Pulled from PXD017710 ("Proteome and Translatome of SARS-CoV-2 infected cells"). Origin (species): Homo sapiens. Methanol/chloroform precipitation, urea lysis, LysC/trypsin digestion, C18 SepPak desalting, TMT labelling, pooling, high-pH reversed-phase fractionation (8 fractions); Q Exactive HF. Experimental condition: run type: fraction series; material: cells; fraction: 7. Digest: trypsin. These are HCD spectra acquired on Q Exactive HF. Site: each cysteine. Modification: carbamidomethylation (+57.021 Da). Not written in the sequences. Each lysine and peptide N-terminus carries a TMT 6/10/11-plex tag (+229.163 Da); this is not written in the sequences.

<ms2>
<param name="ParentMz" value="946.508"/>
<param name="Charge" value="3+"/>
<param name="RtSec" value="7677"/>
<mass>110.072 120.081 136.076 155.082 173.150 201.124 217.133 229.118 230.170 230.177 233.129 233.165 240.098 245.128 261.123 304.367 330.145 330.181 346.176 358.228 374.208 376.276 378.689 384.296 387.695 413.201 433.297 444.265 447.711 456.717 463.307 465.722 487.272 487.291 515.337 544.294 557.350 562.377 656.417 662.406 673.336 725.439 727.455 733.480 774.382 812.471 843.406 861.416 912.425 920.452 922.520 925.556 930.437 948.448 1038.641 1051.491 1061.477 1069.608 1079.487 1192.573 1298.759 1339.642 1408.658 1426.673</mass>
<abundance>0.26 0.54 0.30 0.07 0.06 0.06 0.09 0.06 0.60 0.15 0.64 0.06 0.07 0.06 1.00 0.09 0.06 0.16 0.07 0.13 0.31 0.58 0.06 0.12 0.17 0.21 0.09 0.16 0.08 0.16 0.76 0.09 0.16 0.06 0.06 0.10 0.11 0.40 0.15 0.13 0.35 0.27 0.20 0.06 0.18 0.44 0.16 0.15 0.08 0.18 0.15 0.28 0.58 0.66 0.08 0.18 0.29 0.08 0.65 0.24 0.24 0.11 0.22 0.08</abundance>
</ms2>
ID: QEGETSSMIFSIPYIISYVSK
Est. probability: 99%
Competing matches: -
Mods: only the fixed ones
Theoretical neutral mass: 2836.4974 Da
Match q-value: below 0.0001
Taxon: Homo sapiens
Explained peaks: 376.276 -> y1, 463.307 -> y2, 562.377 -> y3, 725.439 -> y4, 812.471 -> y5, 925.556 -> y6, 1038.641 -> y7, 1298.759 -> y9, 358.228 -> b1, 487.272 -> b2, 544.294 -> b3, 673.336 -> b4, 774.382 -> b5, 861.416 -> b6, 948.448 -> b7, 1079.487 -> b8, 1192.573 -> b9, 1339.642 -> b10, 1426.673 -> b11, 843.406 -> b6-H2O, 930.437 -> b7-H2O, 1061.477 -> b8-H2O, 1408.658 -> b11-H2O, 920.452 -> a7, 1051.491 -> a8, 201.124 -> internal-SI, 233.129 -> internal-PY-CO, 261.123 -> internal-PY, 374.208 -> internal-IPY, 487.291 -> internal-IPYI, 120.081 -> immonium F, 136.076 -> immonium Y, 230.170 -> whole tag
Likely also present: VDIVAINDPFIDLNYM(ox)VYMFQYDSTHGK, charge 4, m/z 946.48; its peaks: 433.297 -> y2, 444.265 -> b2, 557.350 -> b3, 656.417 -> b4, 727.455 -> b5, 1069.608 -> b8